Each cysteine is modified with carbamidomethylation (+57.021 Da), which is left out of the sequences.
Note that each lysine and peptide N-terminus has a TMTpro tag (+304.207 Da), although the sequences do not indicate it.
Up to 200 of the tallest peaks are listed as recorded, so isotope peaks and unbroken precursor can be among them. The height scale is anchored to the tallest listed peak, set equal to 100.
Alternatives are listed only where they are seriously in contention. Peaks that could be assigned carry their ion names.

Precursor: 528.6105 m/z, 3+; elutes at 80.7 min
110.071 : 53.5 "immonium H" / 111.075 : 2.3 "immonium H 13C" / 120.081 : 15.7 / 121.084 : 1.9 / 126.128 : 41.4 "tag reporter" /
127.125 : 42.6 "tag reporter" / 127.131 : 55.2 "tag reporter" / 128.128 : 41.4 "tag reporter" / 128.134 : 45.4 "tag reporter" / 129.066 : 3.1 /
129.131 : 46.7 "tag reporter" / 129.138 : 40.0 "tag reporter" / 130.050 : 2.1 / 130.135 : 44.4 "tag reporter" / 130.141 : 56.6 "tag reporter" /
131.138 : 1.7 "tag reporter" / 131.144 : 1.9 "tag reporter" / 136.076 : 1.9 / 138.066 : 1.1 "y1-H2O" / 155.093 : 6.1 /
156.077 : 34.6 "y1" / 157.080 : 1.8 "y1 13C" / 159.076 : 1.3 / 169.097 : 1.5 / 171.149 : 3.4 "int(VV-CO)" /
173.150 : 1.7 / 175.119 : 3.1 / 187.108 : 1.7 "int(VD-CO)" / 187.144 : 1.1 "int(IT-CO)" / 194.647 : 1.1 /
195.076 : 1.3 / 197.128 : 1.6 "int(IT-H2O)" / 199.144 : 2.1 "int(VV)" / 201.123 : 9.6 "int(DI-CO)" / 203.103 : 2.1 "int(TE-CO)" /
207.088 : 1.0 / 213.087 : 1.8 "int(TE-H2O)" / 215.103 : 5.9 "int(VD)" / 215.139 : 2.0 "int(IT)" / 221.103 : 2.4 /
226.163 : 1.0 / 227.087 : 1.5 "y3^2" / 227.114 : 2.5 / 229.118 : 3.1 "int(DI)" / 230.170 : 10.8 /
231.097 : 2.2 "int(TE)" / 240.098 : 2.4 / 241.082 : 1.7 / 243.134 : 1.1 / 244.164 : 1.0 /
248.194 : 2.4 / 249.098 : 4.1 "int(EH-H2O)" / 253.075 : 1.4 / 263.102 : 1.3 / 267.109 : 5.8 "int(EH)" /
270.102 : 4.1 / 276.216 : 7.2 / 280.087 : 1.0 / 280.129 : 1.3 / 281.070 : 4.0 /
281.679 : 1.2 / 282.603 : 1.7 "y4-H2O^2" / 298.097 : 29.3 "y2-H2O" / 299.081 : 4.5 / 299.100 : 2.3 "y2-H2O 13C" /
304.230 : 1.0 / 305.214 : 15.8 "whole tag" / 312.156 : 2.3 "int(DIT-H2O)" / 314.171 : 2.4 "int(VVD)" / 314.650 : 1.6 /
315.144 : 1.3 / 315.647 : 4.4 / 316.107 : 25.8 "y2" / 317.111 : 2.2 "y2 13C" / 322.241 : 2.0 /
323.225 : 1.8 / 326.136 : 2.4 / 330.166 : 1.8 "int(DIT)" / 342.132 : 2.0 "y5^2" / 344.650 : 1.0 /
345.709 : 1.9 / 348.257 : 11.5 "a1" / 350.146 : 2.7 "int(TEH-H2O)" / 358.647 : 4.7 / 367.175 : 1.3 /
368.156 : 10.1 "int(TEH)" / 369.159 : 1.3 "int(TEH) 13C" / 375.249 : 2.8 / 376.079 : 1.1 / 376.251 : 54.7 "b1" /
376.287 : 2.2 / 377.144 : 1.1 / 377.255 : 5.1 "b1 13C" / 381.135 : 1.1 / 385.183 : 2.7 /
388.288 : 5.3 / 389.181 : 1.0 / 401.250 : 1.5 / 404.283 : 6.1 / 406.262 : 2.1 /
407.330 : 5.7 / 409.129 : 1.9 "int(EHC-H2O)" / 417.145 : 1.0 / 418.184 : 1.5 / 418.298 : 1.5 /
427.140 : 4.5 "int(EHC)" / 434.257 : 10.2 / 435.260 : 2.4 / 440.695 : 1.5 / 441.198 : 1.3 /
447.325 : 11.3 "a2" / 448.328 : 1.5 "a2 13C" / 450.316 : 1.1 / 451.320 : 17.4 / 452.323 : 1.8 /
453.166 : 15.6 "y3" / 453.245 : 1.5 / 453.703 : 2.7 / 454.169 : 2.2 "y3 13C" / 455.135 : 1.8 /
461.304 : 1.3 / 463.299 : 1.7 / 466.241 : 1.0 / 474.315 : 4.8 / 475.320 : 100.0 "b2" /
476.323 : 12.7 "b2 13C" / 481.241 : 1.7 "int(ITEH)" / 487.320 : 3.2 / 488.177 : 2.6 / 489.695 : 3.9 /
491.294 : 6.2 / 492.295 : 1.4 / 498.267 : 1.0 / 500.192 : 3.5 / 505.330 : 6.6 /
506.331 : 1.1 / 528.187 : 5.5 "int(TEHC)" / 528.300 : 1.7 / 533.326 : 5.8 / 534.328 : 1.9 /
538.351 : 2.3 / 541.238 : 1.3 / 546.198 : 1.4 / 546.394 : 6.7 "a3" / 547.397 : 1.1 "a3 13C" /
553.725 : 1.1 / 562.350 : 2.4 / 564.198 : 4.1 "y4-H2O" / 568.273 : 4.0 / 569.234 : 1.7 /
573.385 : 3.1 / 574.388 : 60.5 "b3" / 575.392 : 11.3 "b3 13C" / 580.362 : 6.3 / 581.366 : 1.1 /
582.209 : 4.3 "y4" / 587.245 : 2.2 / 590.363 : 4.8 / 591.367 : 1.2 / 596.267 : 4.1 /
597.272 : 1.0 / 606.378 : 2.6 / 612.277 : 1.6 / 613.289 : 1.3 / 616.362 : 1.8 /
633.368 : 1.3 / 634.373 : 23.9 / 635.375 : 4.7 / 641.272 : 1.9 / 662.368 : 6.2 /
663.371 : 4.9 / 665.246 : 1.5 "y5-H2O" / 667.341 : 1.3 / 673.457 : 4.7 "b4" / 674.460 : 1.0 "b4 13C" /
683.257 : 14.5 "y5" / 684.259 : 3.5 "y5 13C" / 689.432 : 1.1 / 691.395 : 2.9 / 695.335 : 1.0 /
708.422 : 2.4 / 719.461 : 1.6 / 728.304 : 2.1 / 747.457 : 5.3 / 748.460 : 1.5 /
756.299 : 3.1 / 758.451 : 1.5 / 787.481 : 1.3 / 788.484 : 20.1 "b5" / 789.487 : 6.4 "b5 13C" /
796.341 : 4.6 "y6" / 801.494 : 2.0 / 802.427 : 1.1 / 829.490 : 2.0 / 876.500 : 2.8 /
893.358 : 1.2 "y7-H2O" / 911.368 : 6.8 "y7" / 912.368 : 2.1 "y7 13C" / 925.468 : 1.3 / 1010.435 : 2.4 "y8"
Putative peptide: AVVVDITEHCH
Match confidence: secure, 99%
Lower-ranked matches: n/a
Modifications: only the fixed ones
Calculated mass: 1582.8098 Da
Intensity explained: 74%
Bonds covered: 10 of 10
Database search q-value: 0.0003
Protein: High affinity copper uptake protein 1 (SLC31A1, O15431)
Residues: 180-190

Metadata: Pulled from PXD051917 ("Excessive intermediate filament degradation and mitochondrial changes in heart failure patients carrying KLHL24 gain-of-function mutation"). The sample is from Homo sapiens. The digesting enzyme was trypsin. The spectra come from Orbitrap Exploris 480, and fragmentation was by HCD.